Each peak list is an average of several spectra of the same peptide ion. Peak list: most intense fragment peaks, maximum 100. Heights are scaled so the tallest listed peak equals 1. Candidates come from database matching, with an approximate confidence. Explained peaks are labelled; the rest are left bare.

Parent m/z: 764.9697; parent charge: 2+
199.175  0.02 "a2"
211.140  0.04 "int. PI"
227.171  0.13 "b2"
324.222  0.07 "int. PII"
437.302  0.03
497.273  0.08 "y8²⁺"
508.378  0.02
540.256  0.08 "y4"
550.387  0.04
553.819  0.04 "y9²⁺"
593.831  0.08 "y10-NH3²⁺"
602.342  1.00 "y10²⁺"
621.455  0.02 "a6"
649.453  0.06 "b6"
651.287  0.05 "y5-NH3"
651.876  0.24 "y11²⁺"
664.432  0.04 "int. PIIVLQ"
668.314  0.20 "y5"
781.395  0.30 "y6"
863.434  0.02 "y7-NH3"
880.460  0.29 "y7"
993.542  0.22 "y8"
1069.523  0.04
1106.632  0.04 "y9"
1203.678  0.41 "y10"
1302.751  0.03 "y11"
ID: LLVPIIVLQNHNR (very strong, 99%)
Molecular formula: C70H121N21O17

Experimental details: Sample from Zea mays. For these spectra the fragmentation method was CID.